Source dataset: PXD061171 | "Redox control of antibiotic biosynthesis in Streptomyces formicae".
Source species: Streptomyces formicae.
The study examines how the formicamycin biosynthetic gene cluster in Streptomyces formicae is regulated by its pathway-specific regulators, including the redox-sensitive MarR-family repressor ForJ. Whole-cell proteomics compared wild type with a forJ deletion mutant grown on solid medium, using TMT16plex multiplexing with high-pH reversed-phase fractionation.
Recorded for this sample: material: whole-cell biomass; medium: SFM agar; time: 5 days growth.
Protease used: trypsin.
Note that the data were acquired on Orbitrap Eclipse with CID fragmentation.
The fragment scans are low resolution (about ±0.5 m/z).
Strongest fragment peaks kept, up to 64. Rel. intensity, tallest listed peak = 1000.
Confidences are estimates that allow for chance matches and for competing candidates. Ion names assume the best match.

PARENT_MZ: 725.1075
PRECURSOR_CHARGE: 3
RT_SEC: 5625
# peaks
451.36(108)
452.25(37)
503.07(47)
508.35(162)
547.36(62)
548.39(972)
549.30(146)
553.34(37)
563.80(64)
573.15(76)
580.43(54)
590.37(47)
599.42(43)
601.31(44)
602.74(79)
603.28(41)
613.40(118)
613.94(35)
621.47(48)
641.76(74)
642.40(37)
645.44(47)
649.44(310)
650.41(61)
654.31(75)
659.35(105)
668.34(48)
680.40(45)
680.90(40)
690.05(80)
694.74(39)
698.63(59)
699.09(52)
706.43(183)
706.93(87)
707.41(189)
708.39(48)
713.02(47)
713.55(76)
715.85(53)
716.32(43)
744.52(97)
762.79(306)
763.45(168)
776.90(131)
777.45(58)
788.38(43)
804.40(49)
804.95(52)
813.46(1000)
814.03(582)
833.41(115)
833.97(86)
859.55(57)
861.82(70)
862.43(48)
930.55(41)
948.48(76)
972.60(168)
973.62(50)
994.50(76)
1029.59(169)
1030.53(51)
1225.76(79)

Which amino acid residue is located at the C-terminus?
Lysine (K)

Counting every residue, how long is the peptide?
Number of residues: 16.

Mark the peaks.
451.36: y1, 452.25: y1 13C, 548.39: y2, 549.30: y2 13C, 613.40: b10++, 645.44: b4, 649.44: y3, 650.41: y3 13C, 706.43: b12++ or y11-H2O++, 744.52: b5, 762.79: b13++, 813.46: b14++, 833.97: y14-H2O++, 859.55: b6, 930.55: y6-H2O, 972.60: b7, 973.62: b7 13C, 1029.59: b8, 1030.53: b8 13C, 1225.76: b10

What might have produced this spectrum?
[+304.2071]-IAGVVDLGPVGELTPK[+304.2071], 99%

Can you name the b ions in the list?
b4, b5, b6, b7, b8, b10, b13 and b14.

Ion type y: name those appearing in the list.
y1, y2 and y3.

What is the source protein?
L-fuco-beta-pyranose dehydrogenase (KY5_5650, A0A291QGI6), residues 80 to 95.

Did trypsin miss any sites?
No missed sites.